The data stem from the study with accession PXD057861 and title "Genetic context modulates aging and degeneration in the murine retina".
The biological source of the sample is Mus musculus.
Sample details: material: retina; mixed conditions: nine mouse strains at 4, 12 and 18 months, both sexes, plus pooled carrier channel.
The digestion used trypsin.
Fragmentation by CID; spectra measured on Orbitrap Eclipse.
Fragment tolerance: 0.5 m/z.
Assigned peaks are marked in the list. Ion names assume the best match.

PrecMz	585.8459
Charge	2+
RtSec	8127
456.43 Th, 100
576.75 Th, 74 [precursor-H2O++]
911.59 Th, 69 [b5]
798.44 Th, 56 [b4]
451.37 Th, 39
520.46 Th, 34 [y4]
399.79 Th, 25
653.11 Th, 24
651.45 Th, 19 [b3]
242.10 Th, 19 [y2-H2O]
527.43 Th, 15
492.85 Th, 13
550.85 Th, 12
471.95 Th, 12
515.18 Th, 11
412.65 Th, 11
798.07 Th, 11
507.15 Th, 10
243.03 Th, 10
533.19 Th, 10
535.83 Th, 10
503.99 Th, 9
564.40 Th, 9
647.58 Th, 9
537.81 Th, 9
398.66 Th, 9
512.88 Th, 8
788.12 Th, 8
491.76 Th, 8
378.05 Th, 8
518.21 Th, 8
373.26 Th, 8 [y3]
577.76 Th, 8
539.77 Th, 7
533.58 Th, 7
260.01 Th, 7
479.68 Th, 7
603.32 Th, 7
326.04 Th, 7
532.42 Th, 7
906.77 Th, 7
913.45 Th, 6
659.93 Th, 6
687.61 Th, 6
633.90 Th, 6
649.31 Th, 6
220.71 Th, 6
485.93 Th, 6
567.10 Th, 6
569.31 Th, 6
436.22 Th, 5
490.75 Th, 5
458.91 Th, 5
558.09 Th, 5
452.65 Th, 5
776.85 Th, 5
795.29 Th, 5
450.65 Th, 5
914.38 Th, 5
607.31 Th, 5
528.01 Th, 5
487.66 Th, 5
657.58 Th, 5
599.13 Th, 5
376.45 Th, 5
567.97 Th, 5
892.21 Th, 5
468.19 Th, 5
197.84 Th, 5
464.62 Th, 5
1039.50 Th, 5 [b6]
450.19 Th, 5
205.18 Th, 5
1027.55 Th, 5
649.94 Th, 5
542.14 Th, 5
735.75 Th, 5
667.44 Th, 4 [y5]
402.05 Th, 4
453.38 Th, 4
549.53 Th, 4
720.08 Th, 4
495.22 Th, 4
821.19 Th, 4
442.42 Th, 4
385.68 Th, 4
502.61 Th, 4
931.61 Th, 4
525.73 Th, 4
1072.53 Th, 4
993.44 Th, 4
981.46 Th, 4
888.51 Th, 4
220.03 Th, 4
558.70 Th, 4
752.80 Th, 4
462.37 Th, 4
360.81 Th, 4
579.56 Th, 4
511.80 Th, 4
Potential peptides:
1. [TMTpro]-AQFFLQL (confidence 99%)
Elemental formula: C51[13C]7H88N10[15N]2O13; Calculated mass: 1169.6769 Da; Precursor mass error: +0.3 ppm; Bond coverage: 5 of 6; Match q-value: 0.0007; Organism: Mus musculus; Neutral mass: 1169.677 Da; Specificity: one end was not made by the enzyme